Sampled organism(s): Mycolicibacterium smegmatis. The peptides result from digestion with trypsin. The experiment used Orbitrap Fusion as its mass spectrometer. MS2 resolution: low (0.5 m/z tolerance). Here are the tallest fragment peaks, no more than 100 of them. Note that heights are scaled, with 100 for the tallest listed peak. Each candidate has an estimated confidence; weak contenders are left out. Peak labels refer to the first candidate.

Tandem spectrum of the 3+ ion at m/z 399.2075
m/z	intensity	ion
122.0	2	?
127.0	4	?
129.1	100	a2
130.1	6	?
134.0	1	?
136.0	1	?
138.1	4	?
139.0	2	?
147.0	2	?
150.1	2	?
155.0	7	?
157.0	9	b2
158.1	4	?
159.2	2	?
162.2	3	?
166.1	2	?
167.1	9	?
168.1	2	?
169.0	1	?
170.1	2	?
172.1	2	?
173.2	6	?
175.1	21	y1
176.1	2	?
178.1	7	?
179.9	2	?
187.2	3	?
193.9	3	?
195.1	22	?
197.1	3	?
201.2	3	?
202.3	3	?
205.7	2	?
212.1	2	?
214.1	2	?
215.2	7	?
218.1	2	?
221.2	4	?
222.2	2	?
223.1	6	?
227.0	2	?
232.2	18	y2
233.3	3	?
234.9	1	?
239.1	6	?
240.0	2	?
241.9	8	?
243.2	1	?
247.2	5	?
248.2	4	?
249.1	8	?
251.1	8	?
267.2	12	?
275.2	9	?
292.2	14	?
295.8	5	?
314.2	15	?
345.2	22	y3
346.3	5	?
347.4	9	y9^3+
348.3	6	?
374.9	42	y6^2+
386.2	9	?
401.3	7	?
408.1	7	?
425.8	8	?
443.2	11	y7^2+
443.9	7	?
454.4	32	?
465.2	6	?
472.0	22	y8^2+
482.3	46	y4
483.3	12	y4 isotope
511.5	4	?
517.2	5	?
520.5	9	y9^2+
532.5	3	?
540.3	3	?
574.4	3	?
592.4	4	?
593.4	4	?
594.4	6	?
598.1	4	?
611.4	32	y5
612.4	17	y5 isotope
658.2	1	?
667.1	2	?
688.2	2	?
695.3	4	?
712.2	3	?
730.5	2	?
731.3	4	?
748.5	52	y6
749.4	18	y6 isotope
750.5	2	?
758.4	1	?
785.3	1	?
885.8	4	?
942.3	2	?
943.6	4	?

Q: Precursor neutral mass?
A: Mass (neutral) 1194.601 Da, computed as (m/z − 1.00728) × 3.

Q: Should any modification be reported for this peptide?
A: No, none.

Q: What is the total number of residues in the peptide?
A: The peptide has 11 residues.

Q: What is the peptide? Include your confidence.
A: GVPGHHEHLGR - very strong, 99%

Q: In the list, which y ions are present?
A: y1, y2, y3, y4, y5, y6, y7, y8 and y9.

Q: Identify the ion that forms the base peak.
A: m/z 129.1 is assigned as a2, that is, the first 2 residues (GV), charge 1+, minus CO.

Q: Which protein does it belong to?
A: Glycerol-3-phosphate dehydrogenase (MSMEG_6761, A0R730), residues 137 to 147; number of other genes with the same peptide: 1.